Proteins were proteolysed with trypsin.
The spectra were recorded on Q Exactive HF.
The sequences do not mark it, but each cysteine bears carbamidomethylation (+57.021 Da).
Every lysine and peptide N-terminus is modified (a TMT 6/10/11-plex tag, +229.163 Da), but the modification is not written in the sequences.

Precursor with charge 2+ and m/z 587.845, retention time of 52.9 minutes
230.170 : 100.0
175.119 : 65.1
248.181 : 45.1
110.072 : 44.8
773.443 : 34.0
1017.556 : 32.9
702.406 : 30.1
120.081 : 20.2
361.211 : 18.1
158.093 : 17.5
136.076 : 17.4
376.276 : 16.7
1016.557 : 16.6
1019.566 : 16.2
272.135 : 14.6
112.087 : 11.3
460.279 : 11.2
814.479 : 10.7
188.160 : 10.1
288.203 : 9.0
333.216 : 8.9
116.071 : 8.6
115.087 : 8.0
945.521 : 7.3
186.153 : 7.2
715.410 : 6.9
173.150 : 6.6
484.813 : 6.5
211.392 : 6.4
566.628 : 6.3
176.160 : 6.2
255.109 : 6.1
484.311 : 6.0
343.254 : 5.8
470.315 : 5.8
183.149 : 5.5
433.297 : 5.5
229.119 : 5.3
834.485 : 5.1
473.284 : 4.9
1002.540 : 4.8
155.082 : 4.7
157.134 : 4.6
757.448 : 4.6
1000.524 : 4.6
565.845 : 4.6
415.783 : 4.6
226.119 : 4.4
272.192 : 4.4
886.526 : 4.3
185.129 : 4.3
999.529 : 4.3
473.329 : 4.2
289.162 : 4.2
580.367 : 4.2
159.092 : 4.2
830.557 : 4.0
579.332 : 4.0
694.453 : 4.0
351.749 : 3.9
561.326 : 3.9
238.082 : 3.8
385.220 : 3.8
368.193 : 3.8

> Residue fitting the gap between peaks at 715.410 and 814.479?
That is a gap of 99.069, so it matches valine (V) (residue mass 99.068).

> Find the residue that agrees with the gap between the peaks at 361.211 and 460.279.
Here the gap is 99.068, a match for valine (V) with its residue mass of 99.068.

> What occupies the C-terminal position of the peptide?
R (arginine).

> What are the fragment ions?
| m/z | ion |
|---|---|
| 175.119 | y1 |
| 289.162 | y2 |
| 473.284 | y4 |
| 715.410 | y6 |
| 814.479 | y7 |
| 361.211 | b1 |
| 460.279 | b2 |
| 702.406 | b4 |
| 773.443 | b5 |
| 886.526 | b6 |
| 158.093 | y1-17 |
| 272.135 | y2-17 |
| 385.220 | y3-17 |
| 333.216 | a1 |
| 561.326 | a3 |
| 579.332 | p-17^2 |
| 112.087 | Imm-R-17 |
| 230.170 | tag ion |

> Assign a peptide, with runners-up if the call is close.
MVELALNR
Probability: 0.99
Next best: none in contention

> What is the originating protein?
Photosystem II lipoprotein Psb27 (psb27, Q31RE4), residues 124 to 131; it is shared, with other genes numbering 1.

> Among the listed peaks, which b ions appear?
b1, b2, b4, b5 and b6.

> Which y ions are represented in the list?
y1, y2, y4, y6 and y7.

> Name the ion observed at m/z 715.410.
Peak at m/z 715.410, assigned y6: the last 6 residues (ELALNR), charge 1+.